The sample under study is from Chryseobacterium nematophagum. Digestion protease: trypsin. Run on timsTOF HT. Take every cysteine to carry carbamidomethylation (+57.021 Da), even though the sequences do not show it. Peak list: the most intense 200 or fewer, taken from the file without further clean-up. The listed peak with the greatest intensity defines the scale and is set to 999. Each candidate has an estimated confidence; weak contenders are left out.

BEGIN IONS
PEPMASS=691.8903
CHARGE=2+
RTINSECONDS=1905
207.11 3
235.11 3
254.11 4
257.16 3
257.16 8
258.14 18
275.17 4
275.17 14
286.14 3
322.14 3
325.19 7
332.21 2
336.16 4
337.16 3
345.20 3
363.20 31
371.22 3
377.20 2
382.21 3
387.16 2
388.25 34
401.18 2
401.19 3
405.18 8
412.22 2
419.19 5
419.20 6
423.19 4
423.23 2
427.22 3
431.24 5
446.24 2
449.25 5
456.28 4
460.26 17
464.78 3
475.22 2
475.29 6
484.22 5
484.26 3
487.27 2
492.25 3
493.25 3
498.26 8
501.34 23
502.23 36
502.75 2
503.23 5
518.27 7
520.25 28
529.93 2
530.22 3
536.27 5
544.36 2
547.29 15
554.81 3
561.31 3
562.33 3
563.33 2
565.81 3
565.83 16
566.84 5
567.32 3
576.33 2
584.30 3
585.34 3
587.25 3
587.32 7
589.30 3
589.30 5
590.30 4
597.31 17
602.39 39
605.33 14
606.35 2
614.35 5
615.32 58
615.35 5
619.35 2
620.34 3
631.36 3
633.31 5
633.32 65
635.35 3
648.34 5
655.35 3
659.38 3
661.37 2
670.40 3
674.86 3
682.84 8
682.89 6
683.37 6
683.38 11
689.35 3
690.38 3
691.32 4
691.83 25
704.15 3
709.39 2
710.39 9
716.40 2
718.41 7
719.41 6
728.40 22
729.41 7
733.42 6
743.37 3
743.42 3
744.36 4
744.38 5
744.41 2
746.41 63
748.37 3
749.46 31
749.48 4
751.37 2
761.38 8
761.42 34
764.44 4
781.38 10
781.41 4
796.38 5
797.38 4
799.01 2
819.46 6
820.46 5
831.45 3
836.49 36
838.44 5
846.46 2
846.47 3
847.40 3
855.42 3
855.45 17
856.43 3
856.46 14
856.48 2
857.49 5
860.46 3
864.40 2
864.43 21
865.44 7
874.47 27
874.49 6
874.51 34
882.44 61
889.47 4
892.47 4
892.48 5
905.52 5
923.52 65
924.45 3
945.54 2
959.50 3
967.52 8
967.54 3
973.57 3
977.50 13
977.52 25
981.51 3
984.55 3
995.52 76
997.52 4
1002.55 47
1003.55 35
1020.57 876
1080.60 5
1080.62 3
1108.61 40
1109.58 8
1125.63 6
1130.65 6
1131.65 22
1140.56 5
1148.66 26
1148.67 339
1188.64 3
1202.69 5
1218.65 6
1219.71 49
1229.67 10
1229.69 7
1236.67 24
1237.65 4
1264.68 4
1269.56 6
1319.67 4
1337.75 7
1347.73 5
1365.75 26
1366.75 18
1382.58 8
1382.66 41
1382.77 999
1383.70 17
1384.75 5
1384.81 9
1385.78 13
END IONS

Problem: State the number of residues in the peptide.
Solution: A total of 12 residues.

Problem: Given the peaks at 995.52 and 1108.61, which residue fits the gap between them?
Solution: A gap of 113.09 fits leucine or isoleucine (L/I), residue mass 113.08.

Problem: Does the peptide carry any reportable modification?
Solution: None to report.

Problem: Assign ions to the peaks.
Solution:
275.17	y_2
388.25	y_3
501.34	y_4
602.39	y_5
749.46	y_6
836.49	y_7
923.52	y_8
1020.57	y_9
1148.66	y_10
1219.71	y_11
235.11	b_2
363.20	b_3
460.26	b_4
547.29	b_5
781.38	b_7
882.44	b_8
995.52	b_9
498.26	b_9^2
1108.61	b_10
1236.67	b_11
258.14	y_2-NH3
819.46	y_7-NH3
905.52	y_8-H2O
1131.65	y_10-NH3
565.83	y_10-H2O^2
1202.69	y_11-NH3
345.20	b_3-H2O
864.43	b_8-H2O
977.52	b_9-H2O
1218.65	b_11-H2O
207.11	a_2
967.52	a_9
1080.62	a_10
682.89	precursor-H2O^2
683.38	precursor-NH3^2
1382.77	precursor
336.16	SFT internal
423.19	SSFT internal
456.28	TIIQ internal
475.29	FTII internal
633.32	PSSFTI internal
820.46	y_7-NH3 iso1

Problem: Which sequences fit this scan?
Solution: YAKPSSFTIIQK [very strong, 99%]